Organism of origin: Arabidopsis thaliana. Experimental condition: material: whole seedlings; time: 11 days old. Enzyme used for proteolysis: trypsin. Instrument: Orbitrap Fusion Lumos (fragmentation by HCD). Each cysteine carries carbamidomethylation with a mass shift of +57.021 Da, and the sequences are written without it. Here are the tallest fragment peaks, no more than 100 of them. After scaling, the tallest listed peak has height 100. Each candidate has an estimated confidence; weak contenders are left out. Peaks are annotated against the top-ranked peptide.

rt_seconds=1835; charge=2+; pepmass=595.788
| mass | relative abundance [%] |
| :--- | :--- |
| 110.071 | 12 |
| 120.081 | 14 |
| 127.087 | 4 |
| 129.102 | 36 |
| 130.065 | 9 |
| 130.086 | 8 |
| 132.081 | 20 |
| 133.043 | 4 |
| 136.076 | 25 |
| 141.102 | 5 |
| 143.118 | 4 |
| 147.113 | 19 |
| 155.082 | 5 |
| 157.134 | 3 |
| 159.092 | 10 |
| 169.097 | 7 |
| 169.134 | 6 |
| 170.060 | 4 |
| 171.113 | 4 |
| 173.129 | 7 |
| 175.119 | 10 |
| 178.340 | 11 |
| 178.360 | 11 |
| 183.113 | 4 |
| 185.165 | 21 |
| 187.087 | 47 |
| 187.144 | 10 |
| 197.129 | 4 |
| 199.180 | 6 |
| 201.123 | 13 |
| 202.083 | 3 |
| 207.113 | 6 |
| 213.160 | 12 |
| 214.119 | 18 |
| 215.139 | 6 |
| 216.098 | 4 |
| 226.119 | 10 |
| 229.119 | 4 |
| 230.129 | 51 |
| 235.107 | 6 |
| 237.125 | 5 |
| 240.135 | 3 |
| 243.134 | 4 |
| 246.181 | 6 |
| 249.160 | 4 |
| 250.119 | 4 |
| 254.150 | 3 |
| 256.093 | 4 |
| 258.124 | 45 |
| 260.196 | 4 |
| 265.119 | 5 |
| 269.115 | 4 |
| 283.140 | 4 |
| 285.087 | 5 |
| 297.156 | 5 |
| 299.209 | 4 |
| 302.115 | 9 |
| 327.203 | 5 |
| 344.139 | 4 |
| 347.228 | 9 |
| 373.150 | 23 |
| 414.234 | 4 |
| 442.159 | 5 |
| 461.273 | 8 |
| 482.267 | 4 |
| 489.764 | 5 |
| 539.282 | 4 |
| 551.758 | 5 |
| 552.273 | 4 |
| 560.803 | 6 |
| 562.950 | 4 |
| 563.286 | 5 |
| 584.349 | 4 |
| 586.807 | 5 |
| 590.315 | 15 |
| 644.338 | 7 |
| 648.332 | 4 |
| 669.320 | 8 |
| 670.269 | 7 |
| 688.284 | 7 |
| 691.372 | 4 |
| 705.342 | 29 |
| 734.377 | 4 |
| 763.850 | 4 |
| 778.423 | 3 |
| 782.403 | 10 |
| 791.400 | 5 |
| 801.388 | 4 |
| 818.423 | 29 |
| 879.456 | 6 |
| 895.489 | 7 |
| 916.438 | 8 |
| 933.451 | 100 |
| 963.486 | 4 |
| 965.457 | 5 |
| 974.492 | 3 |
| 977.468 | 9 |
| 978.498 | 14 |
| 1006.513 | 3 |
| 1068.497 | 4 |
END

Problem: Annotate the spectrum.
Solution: 147.113 is y1, 246.181 is y2, 347.228 is y3, 461.273 is y4, 590.315 is y5, 705.342 is y6, 818.423 is y7, 933.451 is y8, 258.124 is b2, 373.150 is b3, 129.102 is y1-H2O, 130.086 is y1-NH3, 551.758 is y9-NH3++, 230.129 is a2, 159.092 is imm(W)

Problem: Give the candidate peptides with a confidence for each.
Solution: {"AWDLDENTVK": 0.99}

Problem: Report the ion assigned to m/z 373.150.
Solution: m/z 373.150: b3, the first 3 residues (AWD), charge 1+.

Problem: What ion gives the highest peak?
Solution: mz=933.451; ion=y8; description=the last 8 residues (DLDENTVK), charge 1+

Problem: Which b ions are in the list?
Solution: b2 and b3.

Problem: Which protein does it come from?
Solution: (thale cress) hypothetical protein (AT9943_LOCUS613, A0A7G2DV64), residues 148 to 157 (not unique: other genes encoding it, 3).